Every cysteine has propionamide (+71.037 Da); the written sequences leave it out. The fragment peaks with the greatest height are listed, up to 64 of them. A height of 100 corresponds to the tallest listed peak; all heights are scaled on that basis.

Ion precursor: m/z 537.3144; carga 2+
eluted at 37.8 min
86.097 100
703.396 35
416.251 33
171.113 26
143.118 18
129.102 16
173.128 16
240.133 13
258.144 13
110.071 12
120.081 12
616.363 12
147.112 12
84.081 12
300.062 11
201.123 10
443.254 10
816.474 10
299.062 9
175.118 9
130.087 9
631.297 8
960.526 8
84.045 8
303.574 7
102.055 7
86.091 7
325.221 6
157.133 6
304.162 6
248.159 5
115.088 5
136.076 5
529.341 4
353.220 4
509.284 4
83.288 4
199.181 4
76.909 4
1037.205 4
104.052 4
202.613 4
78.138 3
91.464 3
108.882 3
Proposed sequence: LGSLSSLPATK
Chance of being right: 0.99
Modified residues: none
Calculated mass: 1072.6128 Da
Cleavages seen: 9 of 10
Taxon: Bos taurus
Termini: one end was not made by the enzyme
What each peak is: 84.081 = imm. K-NH3; 86.097 = imm. L/I; 129.102 = y1-H2O; 130.087 = y1-NH3; 143.118 = a2; 147.112 = y1; 171.113 = b2; 173.128 = internal SL-CO; 201.123 = internal SL; 240.133 = b3-H2O; 248.159 = y2; 258.144 = b3; 353.220 = b4-H2O; 416.251 = y4; 443.254 = y9-H2O(2+); 529.341 = y5; 616.363 = y6; 703.396 = y7; 816.474 = y8; 960.526 = y10

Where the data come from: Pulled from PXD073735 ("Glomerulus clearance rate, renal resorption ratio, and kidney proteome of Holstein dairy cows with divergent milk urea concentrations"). This sample is of Bos taurus origin. Sample conditions: strain: German Holstein; material: kidney cortex and medulla; medium: total mixed ration, 15% crude protein. Protease for the digest: trypsin. MS/MS acquired on Q Exactive HF.